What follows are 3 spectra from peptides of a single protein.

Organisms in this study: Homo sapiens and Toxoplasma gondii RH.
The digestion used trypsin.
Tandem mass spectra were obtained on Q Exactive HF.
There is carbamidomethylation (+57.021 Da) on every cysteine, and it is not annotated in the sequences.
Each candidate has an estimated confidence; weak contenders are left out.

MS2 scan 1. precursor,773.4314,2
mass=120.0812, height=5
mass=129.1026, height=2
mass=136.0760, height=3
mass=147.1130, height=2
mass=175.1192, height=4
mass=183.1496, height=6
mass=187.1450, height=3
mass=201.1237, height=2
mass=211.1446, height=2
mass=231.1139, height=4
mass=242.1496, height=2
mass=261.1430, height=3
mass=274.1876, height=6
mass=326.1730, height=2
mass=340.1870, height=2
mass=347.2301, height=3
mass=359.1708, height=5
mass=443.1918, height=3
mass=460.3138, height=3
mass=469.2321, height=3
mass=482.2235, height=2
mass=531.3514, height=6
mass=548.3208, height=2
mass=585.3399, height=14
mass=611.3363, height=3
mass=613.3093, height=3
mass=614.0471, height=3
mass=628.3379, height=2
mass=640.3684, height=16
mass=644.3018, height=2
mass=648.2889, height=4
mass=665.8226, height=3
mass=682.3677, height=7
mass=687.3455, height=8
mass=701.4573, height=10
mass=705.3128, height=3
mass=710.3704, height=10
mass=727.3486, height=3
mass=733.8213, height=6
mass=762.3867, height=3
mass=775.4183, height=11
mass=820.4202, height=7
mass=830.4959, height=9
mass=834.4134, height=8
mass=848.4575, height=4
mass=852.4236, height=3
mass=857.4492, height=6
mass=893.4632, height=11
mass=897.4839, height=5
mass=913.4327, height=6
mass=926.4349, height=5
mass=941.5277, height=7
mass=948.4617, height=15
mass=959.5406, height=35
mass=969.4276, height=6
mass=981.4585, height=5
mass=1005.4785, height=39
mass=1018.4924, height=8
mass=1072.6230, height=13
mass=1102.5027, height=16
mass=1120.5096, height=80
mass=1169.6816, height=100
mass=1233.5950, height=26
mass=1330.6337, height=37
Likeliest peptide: FTQPIEEGLALSLK
Probability correct: 99%
Assignments:
147.11,y1
347.23,y3
460.31,y4
531.35,y5
701.46,y7
830.50,y8
959.54,y9
1072.62,y10
1169.68,y11
585.34,y11(2+)
129.10,y1-H2O
941.53,y9-H2O
640.37,y12-H2O(2+)
231.11,b2-H2O
359.17,b3-H2O
242.15,internal-GLA
340.19,internal-PIE
469.23,internal-PIEE
120.08,F immonium
Probably mixed in: TIPIDGNFFTYTR, 2+, precursor 772.89. Ions: y1 175.12, y5 687.35, y6 834.41, y7 948.46, y8 1005.48, y9 1120.51, y10 1233.60

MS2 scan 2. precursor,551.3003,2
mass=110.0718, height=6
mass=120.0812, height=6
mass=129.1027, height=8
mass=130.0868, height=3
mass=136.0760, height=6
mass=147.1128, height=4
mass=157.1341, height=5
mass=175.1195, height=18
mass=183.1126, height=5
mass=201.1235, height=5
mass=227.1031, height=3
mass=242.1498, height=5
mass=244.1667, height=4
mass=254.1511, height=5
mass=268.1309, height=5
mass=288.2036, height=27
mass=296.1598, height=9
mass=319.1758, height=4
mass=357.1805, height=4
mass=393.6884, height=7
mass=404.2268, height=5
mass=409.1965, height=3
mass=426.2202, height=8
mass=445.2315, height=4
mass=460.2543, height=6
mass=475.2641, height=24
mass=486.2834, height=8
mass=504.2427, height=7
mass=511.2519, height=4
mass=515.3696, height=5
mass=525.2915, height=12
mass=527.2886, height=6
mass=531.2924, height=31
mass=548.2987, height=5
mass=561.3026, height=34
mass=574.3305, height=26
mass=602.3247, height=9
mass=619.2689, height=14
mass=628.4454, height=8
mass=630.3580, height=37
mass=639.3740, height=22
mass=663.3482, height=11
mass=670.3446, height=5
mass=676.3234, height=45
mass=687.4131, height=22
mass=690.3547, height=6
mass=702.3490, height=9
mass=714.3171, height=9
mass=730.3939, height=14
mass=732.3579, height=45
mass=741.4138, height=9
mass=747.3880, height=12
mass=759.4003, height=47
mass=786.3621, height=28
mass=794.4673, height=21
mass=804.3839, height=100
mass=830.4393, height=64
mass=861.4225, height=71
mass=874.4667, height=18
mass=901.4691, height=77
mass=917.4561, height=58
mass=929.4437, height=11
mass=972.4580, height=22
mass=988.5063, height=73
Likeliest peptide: LSAAEVAAVDR
Probability correct: 99%
Assignments:
175.12,y1
460.25,y4
531.29,y5
630.36,y6
759.40,y7
830.44,y8
901.47,y9
988.51,y10
201.12,b2
183.11,b2-H2O
254.15,b3-H2O
244.17,a3
242.15,internal-VAA
357.18,internal-AAVD

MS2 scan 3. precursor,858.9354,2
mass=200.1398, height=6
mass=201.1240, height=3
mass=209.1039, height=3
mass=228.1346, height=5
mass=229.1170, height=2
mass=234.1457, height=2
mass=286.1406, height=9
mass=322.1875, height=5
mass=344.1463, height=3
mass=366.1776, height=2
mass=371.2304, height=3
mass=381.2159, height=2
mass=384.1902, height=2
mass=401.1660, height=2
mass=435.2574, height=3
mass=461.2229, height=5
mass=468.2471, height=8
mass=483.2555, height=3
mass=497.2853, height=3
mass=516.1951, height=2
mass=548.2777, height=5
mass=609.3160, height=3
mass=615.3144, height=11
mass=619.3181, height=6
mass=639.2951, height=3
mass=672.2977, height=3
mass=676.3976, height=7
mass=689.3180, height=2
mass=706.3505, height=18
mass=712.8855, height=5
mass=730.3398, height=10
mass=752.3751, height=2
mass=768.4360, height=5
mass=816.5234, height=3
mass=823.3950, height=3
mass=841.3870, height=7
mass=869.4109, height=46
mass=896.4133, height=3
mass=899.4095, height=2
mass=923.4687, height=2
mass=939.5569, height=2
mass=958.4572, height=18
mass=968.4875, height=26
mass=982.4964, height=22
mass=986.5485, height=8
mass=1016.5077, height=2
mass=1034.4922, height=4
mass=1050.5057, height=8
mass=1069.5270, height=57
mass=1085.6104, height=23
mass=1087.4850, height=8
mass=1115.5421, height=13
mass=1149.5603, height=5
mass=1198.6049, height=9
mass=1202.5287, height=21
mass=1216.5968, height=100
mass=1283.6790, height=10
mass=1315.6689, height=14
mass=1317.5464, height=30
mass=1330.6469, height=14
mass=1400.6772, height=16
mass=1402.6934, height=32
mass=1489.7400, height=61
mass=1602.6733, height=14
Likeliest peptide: NISSVFSLYSASGTGAR
Probability correct: 99%
Assignments:
548.28,y6
619.32,y7
706.35,y8
869.41,y9
982.50,y10
1069.53,y11
1216.60,y12
1315.67,y13
1402.69,y14
1489.74,y15
228.13,b2
689.32,y8-NH3
1198.60,y12-H2O
384.19,b4-H2O
483.26,b5-H2O
200.14,a2
201.12,internal-IS
Probably mixed in: IGDLDDEVEDFSFSK, 2+, precursor 858.39. Ions: y2 234.15, b3 286.14, y3 381.22, y4 468.25, y5 615.31, y6 730.34, y8 958.46, y10 1202.53, y11 1317.55, y14 1602.67

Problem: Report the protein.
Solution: Uncharacterized protein (BN1205_070140, A0A125YG06, Toxoplasma gondii).